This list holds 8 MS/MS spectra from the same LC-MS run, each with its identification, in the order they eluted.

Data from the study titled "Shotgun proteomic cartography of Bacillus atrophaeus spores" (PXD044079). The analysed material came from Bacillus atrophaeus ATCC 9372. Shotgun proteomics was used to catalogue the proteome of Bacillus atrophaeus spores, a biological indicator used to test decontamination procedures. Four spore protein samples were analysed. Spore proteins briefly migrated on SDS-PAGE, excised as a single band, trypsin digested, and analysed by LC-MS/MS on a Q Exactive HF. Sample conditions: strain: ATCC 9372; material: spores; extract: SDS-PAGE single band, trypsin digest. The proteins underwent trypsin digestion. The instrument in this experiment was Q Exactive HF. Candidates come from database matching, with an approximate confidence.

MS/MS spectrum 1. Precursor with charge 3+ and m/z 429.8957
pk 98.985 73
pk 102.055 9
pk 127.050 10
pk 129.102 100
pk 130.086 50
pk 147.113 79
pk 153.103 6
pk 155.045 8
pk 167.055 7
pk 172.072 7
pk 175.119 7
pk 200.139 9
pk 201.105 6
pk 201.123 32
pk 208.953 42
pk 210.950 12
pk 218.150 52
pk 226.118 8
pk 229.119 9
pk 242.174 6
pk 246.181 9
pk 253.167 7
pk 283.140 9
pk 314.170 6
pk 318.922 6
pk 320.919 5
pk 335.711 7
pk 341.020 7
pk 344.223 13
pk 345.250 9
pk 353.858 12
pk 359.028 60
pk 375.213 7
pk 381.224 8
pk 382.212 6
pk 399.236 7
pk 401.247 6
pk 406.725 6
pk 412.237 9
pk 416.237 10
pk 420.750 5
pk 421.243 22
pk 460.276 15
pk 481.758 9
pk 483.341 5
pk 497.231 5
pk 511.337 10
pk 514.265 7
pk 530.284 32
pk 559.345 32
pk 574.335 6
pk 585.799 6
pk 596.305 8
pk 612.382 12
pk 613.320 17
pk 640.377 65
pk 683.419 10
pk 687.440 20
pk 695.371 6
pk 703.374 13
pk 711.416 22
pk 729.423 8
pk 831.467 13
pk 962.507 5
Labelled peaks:
- y1, 175.12
- y5, 574.34
- y6, 703.37
- y7, 831.47
- y7^2, 416.24
- y8, 962.51
- y8^2, 481.76
- y9^2, 530.28
- y9^3, 353.86
- b2, 229.12
- y10-18^2, 585.80
- a2, 201.12
- immonium E, 102.06
Call: VEPMKEEAAKR
Probability: 0.90
Elemental formula: C54H94N16O18S; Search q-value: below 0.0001; Protein's organism: Bacillus atrophaeus

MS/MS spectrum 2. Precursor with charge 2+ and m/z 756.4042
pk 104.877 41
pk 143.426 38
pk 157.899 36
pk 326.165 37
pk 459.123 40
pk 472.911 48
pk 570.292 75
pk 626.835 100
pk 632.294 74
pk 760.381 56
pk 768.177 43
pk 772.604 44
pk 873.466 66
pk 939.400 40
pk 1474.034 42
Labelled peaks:
- y6, 632.29
- y7, 760.38
- y8, 873.47
- y10^2, 570.29
- y11^2, 626.84
Call: MKLHELKPSEGSR
Probability: 0.90
Elemental formula: C64H110N20O20S; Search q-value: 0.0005; Protein's organism: Bacillus atrophaeus

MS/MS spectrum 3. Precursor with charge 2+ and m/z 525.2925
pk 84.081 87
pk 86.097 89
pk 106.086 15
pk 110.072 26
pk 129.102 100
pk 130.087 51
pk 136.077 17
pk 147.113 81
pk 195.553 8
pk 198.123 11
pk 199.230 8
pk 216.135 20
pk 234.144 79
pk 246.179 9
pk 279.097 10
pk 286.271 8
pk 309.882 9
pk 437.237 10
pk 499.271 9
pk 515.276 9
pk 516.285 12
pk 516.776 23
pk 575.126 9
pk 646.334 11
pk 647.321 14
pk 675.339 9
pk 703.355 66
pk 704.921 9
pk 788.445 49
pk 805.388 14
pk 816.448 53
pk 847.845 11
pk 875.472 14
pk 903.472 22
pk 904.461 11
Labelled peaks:
- y1, 147.11
- y2, 234.14
- b6, 646.33
- b7, 703.36
- b9, 903.47
- y1-18, 129.10
- y1-17, 130.09
- y2-18, 216.14
- y9-18, 875.47
- prec-18^2, 516.29
- prec-17^2, 516.78
- immonium K-17, 84.08
- immonium L/I, 86.10
Call: RLMSSAGISK
Probability: 0.90
Elemental formula: C43H80N14O14S; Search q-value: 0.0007; Protein's organism: Bacillus atrophaeus

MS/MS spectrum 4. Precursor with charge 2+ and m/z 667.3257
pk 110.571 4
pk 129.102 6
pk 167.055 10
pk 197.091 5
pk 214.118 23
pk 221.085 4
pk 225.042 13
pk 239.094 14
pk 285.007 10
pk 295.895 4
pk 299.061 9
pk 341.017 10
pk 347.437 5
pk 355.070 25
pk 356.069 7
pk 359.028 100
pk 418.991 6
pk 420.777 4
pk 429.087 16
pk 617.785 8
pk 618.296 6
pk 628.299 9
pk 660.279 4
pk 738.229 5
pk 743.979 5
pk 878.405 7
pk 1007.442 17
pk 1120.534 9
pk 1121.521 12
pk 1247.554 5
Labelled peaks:
- y7, 878.41
- y8, 1007.44
- y9, 1120.53
- y10^2, 617.79
- b2, 214.12
- y1-18, 129.10
- y5-17, 618.30
- b2-17, 197.09
Call: VNLEENMKNDK
Probability: 0.90
Elemental formula: C54H92N16O21S; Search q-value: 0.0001; Protein's organism: Bacillus atrophaeus

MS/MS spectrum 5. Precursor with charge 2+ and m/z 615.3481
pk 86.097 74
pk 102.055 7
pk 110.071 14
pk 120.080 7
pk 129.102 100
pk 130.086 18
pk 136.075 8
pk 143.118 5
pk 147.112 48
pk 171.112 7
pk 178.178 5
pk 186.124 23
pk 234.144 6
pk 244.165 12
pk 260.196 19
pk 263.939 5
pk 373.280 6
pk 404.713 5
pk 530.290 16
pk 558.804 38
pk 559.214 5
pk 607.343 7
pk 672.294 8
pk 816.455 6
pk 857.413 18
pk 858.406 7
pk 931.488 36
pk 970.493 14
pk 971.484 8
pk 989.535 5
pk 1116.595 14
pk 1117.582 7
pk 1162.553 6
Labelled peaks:
- y1, 147.11
- y2, 260.20
- y3, 373.28
- y6, 816.46
- y7, 931.49
- y8^2, 530.29
- y9, 1116.60
- y9^2, 558.80
- b2, 171.11
- b7, 857.41
- b8, 970.49
- y1-18, 129.10
- y1-17, 130.09
- a2, 143.12
- internal-GK, 186.12
- internal-DEQW, 559.21
- immonium L/I, 86.10
- immonium E, 102.06
Call: IGKDEQWLIK
Probability: 0.99
Elemental formula: C57H92N14O16; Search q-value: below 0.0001; Protein's organism: Bacillus atrophaeus

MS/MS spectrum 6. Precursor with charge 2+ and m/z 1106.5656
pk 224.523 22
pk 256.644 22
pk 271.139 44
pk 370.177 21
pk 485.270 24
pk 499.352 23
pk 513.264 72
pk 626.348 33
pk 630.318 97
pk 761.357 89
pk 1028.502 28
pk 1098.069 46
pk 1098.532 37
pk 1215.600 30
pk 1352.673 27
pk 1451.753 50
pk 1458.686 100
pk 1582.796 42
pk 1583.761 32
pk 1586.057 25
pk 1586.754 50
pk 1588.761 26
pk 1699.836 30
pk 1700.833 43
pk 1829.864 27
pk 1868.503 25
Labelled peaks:
- y7, 630.32
- y8, 761.36
- y12, 1215.60
- y15, 1458.69
- y16, 1586.75
- y17, 1699.84
- y20^2, 1028.50
- b3, 271.14
- b5, 513.26
- b6, 626.35
- b13, 1352.67
- b14, 1451.75
- b15, 1582.80
- a5, 485.27
- y17 M+1, 1700.83
Call: GVNLEIKGGEFHAVMGPNGTGK
Probability: 0.90
Elemental formula: C96H154N28O30S; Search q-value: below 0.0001; Protein's organism: Bacillus atrophaeus

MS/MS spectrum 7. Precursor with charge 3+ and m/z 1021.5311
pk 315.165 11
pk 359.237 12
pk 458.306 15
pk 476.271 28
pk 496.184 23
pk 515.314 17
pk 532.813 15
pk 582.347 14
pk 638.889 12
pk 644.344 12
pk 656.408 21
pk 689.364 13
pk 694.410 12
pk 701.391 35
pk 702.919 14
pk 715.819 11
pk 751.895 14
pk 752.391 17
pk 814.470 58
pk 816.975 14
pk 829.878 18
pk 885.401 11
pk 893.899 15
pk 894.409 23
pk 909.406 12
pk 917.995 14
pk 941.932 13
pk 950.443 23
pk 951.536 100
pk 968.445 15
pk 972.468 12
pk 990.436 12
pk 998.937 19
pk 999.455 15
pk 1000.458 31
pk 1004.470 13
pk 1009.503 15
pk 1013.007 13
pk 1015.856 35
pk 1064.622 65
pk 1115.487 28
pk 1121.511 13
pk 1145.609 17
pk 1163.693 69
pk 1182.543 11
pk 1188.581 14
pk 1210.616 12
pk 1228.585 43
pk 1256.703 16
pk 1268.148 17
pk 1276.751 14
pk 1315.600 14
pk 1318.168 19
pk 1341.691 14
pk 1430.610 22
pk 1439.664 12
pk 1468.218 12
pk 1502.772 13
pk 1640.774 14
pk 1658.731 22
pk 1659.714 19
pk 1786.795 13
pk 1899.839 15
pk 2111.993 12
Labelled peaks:
- y3, 359.24
- y4, 458.31
- y6, 701.39
- y7, 814.47
- y8, 951.54
- y8^2, 476.27
- y9, 1064.62
- y9^2, 532.81
- y10, 1163.69
- y10^2, 582.35
- y11, 1276.75
- y11^2, 638.89
- y12^2, 702.92
- y14^2, 816.98
- y16^2, 918.00
- y21^2, 1210.62
- y23^2, 1318.17
- b3, 315.17
- b9, 1000.46
- b10, 1115.49
- b11, 1228.59
- b12, 1315.60
- b13, 1430.61
- b13^2, 715.82
- b15, 1658.73
- b15^2, 829.88
- b16, 1786.80
- b16^2, 893.90
- b17^2, 950.44
- b19, 2111.99
- y12-17^2, 694.41
- b16-17^2, 885.40
- b17-17^2, 941.93
- a9, 972.47
- prec-17^3, 1015.86
Call: KGELTNNQDDISDLDQIVLHLNEVAIR
Probability: 0.99
Elemental formula: C130H216N38O47; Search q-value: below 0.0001; Protein's organism: Bacillus atrophaeus

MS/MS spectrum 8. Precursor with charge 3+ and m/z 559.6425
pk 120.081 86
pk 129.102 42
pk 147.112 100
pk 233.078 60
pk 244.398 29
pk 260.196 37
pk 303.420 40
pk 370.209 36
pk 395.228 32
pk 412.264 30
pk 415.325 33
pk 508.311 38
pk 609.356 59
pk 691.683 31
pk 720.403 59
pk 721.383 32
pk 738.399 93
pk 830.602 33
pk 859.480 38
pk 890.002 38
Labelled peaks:
- y1, 147.11
- y2, 260.20
- y4, 508.31
- y5, 609.36
- y6, 738.40
- b4, 370.21
- y1-18, 129.10
- immonium F, 120.08
Call: AANLLLDDIETTFLK
Probability: 0.90
Elemental formula: C76H125N17O25; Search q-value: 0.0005; Protein's organism: Bacillus atrophaeus